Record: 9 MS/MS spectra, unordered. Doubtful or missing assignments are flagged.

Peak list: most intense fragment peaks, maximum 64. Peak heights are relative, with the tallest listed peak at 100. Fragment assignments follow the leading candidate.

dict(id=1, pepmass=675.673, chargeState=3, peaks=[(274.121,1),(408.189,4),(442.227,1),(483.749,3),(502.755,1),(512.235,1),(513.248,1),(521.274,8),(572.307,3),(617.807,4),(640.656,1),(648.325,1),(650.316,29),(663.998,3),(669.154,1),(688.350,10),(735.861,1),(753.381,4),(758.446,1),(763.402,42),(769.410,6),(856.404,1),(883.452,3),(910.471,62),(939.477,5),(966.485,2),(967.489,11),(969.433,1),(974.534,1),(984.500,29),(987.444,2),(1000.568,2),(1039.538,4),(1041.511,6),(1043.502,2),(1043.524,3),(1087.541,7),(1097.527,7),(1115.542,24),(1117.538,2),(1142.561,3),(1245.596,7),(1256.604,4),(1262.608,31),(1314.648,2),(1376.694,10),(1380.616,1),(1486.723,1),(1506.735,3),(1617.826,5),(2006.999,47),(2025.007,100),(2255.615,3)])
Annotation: internal IC(cam) (274.121) | y3+ (408.189) | b7++ (442.227) | b8-H2O++ (483.749) | y4+ (521.274) | y5+ (650.316) | b11++ (688.350) | y6+ (763.402) | b6+ (769.410) | b7+ (883.452) | y7+ (910.471) | b8-H2O+ (966.485) | b8+ (984.500) | y8+ (1041.511) | a9+ (1087.541) | b9-H2O+ (1097.527) | b9+ (1115.542) | y9+ (1142.561) | y10+ (1256.604) | b10+ (1262.608) | b12-H2O+ (1486.723) | b13+ (1617.826) | parent+ (2025.007)
Peptide: KPEEAK(hib)NTMFLEIC(cam)TK 90%

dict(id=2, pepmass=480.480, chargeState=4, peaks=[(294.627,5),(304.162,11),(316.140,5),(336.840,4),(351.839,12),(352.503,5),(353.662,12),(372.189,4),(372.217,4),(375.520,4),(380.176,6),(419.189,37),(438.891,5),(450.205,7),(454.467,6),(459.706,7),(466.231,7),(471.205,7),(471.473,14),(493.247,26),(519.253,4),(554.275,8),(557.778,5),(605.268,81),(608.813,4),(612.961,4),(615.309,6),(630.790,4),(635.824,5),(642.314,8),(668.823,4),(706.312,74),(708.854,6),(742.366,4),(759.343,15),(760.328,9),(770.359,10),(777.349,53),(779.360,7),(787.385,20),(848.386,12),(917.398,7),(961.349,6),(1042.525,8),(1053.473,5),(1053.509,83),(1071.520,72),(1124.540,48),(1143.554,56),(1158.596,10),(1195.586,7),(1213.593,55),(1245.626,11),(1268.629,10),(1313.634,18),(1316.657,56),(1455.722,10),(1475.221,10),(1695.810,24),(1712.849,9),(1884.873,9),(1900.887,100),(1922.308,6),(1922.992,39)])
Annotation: y4-NH3++ (294.627) | y2+ (304.162) | y5++ (353.662) | y6-H2O++ (380.176) | y3+ (419.189) | b11+++ (438.891) | y8-NH3++ (459.706) | y4+ (605.268) | y10-H2O++ (630.790) | y5+ (706.312) | a6+ (742.366) | y6-H2O+ (759.343) | y6-NH3+ (760.328) | b6+ (770.359) | y6+ (777.349) | y7+ (848.386) | y8-H2O+ (917.398) | b8-H2O+ (1053.509) | b8+ (1071.520) | b9-H2O+ (1124.540) | b10-H2O+ (1195.586) | b10+ (1213.593)
Peptide: RHEAFEK(hib)SAATWDER 90%

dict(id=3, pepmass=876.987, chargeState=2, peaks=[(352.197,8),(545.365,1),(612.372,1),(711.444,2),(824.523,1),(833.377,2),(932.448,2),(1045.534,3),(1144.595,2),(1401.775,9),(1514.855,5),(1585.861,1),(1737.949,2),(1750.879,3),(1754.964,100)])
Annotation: b3+ (352.197) | y4+ (545.365) | y13+ (1401.775) | y14+ (1514.855)
Peptide: THLPGFVEQAGALK(hib)AK 30%; else THLPGFVEQAGALKAK(hib) 10%
The site of the modification is ambiguous.

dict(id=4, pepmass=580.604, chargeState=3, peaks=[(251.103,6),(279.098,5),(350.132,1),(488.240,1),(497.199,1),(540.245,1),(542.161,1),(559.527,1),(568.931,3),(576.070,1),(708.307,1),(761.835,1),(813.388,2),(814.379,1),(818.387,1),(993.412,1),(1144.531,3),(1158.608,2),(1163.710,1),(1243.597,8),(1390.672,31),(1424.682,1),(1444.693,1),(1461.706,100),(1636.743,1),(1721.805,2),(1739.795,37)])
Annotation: a2+ (251.103) | b2+ (279.098) | b3+ (350.132) | b4+ (497.199) | b12++ (761.835) | b8+ (993.412) | y9+ (1144.531) | y10+ (1243.597) | y11+ (1390.672) | y12+ (1461.706) | parent+ (1739.795)
Peptide: DYAFVHMEK(hib)EADAK 35%

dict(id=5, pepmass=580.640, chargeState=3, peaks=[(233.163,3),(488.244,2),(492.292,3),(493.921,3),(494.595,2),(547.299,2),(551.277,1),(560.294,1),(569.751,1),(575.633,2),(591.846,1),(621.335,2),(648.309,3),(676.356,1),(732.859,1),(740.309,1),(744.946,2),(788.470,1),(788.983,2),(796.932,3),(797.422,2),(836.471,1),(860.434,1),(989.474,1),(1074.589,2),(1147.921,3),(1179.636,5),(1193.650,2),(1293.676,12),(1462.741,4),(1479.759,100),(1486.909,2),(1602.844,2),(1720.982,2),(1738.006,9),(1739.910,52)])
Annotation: a2+ (233.163) | y4+ (492.292) | y11+++ (493.921) | b8++ (560.294) | y5+ (621.335) | b5+ (648.309) | y8-H2O+ (1074.589) | y9+ (1179.636) | y10+ (1293.676) | y11-NH3+ (1462.741) | y11+ (1479.759) | parent+ (1739.910)
Peptide: FIWNSEK(hib)KEFLGR 45%; else FIWNSEKK(hib)EFLGR 40%
The site of the modification is ambiguous.

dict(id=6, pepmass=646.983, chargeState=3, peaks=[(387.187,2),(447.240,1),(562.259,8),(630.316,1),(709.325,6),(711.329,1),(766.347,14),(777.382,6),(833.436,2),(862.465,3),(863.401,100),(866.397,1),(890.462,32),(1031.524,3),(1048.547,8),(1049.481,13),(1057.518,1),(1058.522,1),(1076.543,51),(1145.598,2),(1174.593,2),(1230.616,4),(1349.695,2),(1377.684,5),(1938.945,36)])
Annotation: internal DGK(hib) (387.187) | internal FLW (447.240) | y5+ (562.259) | b5+ (630.316) | y6+ (709.325) | y7+ (766.347) | b6+ (777.382) | a7+ (862.465) | y8+ (863.401) | b7+ (890.462) | a8+ (1048.547) | y9+ (1049.481) | b8-H2O+ (1058.522) | b8+ (1076.543) | b10+ (1230.616) | a11+ (1349.695) | b11+ (1377.684) | parent+ (1938.945)
Peptide: DKDGK(hib)FLWPGFGENSR 25%; else DK(hib)DGKFLWPGFGENSR 10%
The site of the modification is ambiguous.

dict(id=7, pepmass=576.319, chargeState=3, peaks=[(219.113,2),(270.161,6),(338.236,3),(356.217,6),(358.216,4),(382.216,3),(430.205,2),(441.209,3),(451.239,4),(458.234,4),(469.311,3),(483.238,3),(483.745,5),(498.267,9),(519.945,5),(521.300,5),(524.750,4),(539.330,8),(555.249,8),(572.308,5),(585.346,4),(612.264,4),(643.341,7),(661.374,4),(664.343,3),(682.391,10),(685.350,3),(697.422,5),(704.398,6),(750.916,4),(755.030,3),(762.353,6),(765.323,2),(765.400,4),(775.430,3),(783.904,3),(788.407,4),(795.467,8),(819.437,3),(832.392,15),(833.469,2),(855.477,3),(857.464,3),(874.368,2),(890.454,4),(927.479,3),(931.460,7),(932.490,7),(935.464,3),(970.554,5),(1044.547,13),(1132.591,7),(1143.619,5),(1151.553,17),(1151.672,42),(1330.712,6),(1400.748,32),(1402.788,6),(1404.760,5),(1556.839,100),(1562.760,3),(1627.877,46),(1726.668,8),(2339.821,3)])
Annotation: y10++ (572.308) | y7+ (832.392) | y8+ (931.460) | y9+ (1044.547) | y10+ (1143.619) | y12+ (1400.748) | y14+ (1556.839) | y15+ (1627.877)
Peptide: VAGVAK(cm)VLVAQHDAYK 40%

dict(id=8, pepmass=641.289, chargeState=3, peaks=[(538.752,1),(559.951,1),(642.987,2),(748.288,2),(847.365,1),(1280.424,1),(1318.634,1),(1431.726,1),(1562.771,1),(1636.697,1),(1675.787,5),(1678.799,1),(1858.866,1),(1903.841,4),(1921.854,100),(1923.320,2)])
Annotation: y6+ (748.288) | y7+ (847.365) | y10+ (1318.634) | y11+ (1431.726) | y13+ (1675.787) | parent+ (1921.854)
Peptide: DMDELKK(hib)EVSM(ox)DDHK 20%; else DMDELK(hib)KEVSM(ox)DDHK 20%
The site of the modification is ambiguous.

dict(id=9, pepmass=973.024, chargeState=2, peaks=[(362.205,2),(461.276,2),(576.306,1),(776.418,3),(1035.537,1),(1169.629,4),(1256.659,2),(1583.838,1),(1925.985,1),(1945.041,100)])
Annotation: b2+ (362.205) | b3+ (461.276) | b4+ (576.306) | b6+ (776.418) | y10+ (1169.629) | y11+ (1256.659) | y14+ (1583.838) | parent+ (1945.041)
Peptide: FK(hib)VDLSPYPTISHINK 35%

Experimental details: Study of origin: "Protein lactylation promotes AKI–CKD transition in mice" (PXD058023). Source organism: Mus musculus. The proteins had been digested by trypsin. The experiment used timsTOF Pro as its mass spectrometer. Charge deconvolution was applied to those fragments whose charge was readable.